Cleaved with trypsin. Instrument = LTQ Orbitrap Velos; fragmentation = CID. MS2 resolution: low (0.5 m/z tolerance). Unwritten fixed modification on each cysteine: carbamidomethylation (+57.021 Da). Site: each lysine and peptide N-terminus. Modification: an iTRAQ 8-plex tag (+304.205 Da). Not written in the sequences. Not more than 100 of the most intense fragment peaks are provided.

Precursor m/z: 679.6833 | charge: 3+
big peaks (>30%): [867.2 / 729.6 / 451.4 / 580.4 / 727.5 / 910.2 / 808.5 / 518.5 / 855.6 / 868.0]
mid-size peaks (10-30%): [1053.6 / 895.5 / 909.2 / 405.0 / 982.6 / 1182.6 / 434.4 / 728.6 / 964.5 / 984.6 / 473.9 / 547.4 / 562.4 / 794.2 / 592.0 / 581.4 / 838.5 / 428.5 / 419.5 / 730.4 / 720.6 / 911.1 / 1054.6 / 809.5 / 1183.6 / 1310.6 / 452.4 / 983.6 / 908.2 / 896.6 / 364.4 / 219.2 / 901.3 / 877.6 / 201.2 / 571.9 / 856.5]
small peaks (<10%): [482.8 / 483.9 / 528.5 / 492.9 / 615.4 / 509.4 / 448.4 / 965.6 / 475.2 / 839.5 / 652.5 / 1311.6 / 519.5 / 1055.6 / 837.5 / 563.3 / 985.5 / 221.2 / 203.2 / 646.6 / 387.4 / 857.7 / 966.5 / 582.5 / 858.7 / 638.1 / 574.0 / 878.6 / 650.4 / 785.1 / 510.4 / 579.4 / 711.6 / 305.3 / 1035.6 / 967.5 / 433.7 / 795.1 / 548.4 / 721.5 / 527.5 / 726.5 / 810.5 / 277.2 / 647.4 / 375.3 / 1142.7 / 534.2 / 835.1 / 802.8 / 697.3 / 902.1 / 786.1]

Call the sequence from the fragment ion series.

Taking the precursor at m/z 679.6833 with its charge of 3+, we get a neutral mass of 2036.028 Da.

y series read C-terminus first; origin at water plus a proton (19.018):
y1 451.4: +432.4 = K(+304.21)
y2 580.4: +129.0 = E
y3 727.5: +147.1 = possibly F, or M(+15.99)
y4 855.6: +128.1 = Q
y5 984.6: +129.0 = E
y7 1142.7: +158.1 = possibly A + S, or G + T
From the end of the y ladder to the whole peptide (MH+): 894.3 = a gap (residues unknown)

For the b series, read from the N-terminus and start from a proton (1.007):
b2 547.4: +546.4 = possibly E + L/I, or N + Q, after taking off the terminal +304.21
b4 808.5: +261.1 = possibly C(+57.02) + T, or F + N, or M(+15.99) + N
b5 895.5: +87.0 = S
b6 982.6: +87.1 = S
b7 1053.6: +71.0 = A
b8 1182.6: +129.0 = E
b9 1310.6: +128.0 = Q
Taking water and the last b ion from MH+ leaves 708.4 = a gap (residues unknown)

Putting the steps together: <gap 546.4><gap 261.1>SSAEQ<gap 147.1>EK. This is not a full sequence.

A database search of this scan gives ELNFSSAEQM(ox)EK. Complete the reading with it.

546.4 = (itraq8)-EL (calculated 546.332)
261.1 = NF (calculated 261.111)
147.1 = M(ox) (calculated 147.035)
The peptide's calculated mass is 2036.035 Da.

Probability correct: 0.99
What each peak is:
- 364.4: y3^2
- 428.5: y4^2
- 434.4: b1 or y1-NH3
- 451.4: y1
- 452.4: y1 iso1
- 482.8: b6-H2O^2
- 492.9: y5^2
- 518.5: b7-H2O^2
- 527.5: b7^2
- 528.5: y6^2
- 547.4: b2
- 548.4: b2 iso1
- 562.4: y2-H2O
- 571.9: y7^2
- 580.4: y2
- 581.4: y2 iso1
- 592.0: b8^2
- 615.4: y8^2
- 720.6: b10-H2O^2
- 727.5: y3
- 728.6: y3 iso1
- 729.6: b10^2
- 794.2: b11^2
- 808.5: b4
- 809.5: b4 iso1
- 837.5: y4-H2O
- 838.5: y4-NH3
- 839.5: y4-NH3 iso1
- 855.6: y4
- 856.5: y4 iso1
- 877.6: b5-H2O
- 895.5: b5
- 896.6: b5 iso1
- 964.5: b6-H2O
- 982.6: b6
- 983.6: b6 iso1
- 984.6: y5
- 985.5: y5 iso1
- 1035.6: b7-H2O
- 1053.6: b7
- 1054.6: b7 iso1
- 1142.7: y7
- 1182.6: b8
- 1183.6: b8 iso1
- 1310.6: b9
- 1311.6: b9 iso1